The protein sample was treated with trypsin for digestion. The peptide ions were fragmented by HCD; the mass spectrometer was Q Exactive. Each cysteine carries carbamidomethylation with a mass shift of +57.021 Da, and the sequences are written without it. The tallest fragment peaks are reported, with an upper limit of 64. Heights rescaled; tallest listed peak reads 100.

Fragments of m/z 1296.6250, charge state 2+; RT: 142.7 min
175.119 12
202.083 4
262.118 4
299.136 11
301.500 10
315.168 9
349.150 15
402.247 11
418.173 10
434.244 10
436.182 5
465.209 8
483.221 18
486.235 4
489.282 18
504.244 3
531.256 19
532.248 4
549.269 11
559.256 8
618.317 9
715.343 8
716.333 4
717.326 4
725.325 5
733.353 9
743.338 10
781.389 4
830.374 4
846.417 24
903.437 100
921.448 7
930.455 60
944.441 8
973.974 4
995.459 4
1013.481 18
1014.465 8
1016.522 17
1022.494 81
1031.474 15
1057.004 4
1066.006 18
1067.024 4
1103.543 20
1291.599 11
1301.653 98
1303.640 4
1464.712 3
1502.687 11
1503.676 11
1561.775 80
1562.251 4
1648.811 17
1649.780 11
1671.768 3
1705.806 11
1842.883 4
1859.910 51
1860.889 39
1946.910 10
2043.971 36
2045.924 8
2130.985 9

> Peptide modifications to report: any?
None to report.

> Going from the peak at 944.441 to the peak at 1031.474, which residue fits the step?
The observed gap, 87.033, agrees with the residue mass of serine (S), 87.032.

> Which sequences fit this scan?
ISNFSPSPGGSPYPTSIGPMESGGLR
ID confidence: 99%

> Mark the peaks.
y1 (175.119); int. SN (202.083); int. NF (262.118); int. SPGG (299.136); b3 (315.168); int. SNF (349.150); y4 (402.247); int. SNFS (436.182); int. PSPGGS (483.221); y5 (489.282); b5-H2O (531.256); b5-NH3 (532.248); b5 (549.269); int. PGGSPY (559.256); y6 (618.317); b7-H2O (715.343); b7-NH3 (716.333); b7 (733.353); y15++ (781.389); y8 (846.417); y9 (903.437); y19-H2O++ (921.448); y19++ (930.455); b10 (944.441); y20++ (973.974); b11-H2O (1013.481); b11-NH3 (1014.465); y10 (1016.522); y21++ (1022.494); b11 (1031.474); y22-H2O++ (1057.004); y22++ (1066.006); y11 (1103.543); b13 (1291.599); y13 (1301.653); y14 (1464.712); y15 (1561.775); y16 (1648.811); y17 (1705.806); y19-NH3 (1842.883); y19 (1859.910); y20 (1946.910); y21 (2043.971); y22 (2130.985)

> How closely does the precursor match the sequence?
With a calculated m/z of 1296.6236, the error comes to +1.1 ppm.

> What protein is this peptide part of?
Transmembrane protein 209 (TMEM209, A0A8V0XSX8, Gallus gallus), residues 190 to 215.

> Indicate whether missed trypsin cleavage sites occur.
Count: 0.

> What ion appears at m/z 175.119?
At m/z 175.119: y1, corresponding to the last residue (R), charge 1+.